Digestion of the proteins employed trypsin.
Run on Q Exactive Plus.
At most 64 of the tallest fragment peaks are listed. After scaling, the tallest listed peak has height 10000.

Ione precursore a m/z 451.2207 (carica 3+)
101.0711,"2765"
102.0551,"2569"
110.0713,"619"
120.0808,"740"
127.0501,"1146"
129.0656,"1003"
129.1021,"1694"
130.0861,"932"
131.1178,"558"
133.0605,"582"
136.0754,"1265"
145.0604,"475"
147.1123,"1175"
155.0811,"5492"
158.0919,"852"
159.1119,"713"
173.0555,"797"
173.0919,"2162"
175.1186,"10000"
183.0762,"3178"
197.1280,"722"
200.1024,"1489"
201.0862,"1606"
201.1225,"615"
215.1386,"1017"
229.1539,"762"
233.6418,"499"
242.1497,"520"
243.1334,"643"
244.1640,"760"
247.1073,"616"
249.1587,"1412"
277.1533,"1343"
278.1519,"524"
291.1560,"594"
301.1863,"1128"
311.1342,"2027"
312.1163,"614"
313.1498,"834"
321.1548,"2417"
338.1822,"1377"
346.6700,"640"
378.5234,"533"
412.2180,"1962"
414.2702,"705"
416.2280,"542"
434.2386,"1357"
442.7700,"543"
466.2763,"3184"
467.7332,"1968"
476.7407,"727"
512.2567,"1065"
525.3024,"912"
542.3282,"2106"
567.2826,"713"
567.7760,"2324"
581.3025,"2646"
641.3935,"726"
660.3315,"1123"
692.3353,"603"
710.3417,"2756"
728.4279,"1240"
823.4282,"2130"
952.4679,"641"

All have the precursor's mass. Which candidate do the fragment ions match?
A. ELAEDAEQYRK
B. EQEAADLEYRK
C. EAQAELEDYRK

(C)

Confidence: 99%
What each peak is:
y3 466.28
b2-H2O 183.08
immonium Q 101.07
y5 710.34
y4 581.30
a1 102.06
y9-NH3²⁺ 567.78
a2 173.09
y6 823.43
b3-H2O 311.13
y7-H2O²⁺ 467.73
y6²⁺ 412.22
y1-H2O 129.10
b2 201.09
internal-AQ 200.10
immonium Y 136.08
y1 147.11
y8²⁺ 512.26
internal-EL-CO 215.14
y1-NH3 130.09
y7²⁺ 476.74
y9-H2O²⁺ 567.28
internal-EL 243.13
y7 952.47
y5-H2O²⁺ 346.67
b3-NH3 312.12
y5-H2O 692.34
y4²⁺ 291.16
y3²⁺ 233.64